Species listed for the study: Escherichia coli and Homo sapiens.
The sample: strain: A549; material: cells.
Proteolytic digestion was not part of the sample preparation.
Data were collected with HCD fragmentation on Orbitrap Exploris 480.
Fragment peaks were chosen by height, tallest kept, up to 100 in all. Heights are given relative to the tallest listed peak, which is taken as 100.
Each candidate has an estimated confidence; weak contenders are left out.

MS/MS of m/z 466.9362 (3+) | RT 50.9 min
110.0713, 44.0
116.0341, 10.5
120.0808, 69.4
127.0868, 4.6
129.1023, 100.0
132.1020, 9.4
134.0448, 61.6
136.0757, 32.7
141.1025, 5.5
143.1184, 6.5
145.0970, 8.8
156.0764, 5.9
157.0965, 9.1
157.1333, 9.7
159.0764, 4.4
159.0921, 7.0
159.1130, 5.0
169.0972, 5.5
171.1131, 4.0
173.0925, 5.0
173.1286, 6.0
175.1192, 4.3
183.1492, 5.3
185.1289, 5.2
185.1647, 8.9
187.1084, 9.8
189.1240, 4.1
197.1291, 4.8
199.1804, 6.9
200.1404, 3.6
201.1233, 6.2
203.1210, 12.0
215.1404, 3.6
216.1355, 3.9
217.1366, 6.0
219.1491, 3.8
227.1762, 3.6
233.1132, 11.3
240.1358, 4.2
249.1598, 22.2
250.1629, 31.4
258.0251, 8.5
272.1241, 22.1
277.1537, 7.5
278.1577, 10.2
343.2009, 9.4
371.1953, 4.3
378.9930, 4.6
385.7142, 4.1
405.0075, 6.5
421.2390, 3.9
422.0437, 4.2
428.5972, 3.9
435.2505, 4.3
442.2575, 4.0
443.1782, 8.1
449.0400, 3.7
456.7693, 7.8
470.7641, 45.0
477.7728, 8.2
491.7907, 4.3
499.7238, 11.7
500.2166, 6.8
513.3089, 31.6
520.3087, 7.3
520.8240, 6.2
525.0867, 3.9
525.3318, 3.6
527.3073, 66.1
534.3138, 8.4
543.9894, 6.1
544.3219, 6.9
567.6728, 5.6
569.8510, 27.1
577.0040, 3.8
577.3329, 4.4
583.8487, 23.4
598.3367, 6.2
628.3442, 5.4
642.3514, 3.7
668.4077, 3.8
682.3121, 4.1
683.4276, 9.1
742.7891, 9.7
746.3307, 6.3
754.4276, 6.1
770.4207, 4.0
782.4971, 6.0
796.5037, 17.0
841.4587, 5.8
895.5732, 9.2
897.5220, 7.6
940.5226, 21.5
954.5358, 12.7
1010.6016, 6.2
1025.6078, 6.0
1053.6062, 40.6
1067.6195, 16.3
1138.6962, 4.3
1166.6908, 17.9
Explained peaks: y1+ 134.0448 | y2+ 233.1132 | b2+ 157.0965 | b3+ 272.1241 | b4+ 371.1953 | b7+ 770.4207 | b7++ 385.7142 | b8++ 435.2505 | b9+ 940.5226 | b9++ 470.7641 | b10+ 1053.6062 | b10++ 527.3073 | b11+ 1166.6908 | b11++ 583.8487 | y1-H2O+ 116.0341 | y9-H2O+ 1010.6016 | a2+ 129.1023 | a4+ 343.2009 | a10+ 1025.6078 | a11+ 1138.6962
First choice: VGDVKDRVAILVD (99%)
Calculated mass: 1397.7878 Da
Matched intensity: 39%
Cleavages seen: 9 of 12
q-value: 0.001
Order not fixed by the main ion series: V1-G2, K5-R7